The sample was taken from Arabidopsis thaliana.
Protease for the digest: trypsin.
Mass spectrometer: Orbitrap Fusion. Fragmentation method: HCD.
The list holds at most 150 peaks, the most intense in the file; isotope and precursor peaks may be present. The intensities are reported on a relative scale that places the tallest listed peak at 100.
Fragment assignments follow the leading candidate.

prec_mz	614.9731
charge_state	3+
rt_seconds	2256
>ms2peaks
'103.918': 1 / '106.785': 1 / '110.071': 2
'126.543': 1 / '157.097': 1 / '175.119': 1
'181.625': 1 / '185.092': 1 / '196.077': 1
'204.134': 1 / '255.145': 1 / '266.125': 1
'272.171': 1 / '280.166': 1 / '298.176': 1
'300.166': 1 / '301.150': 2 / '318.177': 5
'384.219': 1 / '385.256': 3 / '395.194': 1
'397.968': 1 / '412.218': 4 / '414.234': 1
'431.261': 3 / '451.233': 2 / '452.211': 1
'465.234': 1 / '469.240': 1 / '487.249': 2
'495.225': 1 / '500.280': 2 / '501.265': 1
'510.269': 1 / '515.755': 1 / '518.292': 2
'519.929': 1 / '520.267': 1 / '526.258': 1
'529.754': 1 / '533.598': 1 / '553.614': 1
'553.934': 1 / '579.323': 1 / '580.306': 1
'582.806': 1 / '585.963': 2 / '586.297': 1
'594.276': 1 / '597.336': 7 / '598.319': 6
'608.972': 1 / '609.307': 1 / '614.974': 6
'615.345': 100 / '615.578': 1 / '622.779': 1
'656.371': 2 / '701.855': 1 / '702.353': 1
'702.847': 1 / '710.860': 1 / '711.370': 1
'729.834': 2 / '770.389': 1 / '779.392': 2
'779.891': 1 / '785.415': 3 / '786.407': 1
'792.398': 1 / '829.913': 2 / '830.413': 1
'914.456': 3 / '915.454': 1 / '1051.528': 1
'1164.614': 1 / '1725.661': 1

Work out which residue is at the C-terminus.
R, that is, arginine.

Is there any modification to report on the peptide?
No.

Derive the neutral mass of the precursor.
1841.897 Da [(m/z − 1.00728) × 3].

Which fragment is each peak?
y1 175.119
y2 272.171
y3 385.256
y4 500.280
y6 656.371
y7 785.415
y8 914.456
y9 1051.528
y9^2 526.258
y10 1164.614
y10^2 582.806
y12^2 710.860
y13^2 779.392
y13^3 519.929
y14^2 829.913
y14^3 553.614
y15^3 585.963
b2 185.092
b7 792.398
b8^2 465.234
b9^2 529.754
b10^2 594.276
b11^2 622.779
b13^2 729.834
y2-NH3 255.145
y12-H2O^2 701.855
y12-NH3^2 702.353
y13-H2O^2 770.389
a2 157.097
precursor-H2O^3 608.972
precursor^3 614.974
HQ internal 266.125
immonium H 110.071
y13^3+i 520.267
y15^3+i 586.297
precursor-H2O^3+i 609.307
y13^2+i 779.891
y14^2+i 830.413
y8+i 915.454

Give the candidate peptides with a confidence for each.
{"SPTHQQLHEEGVDLPR": "99%"}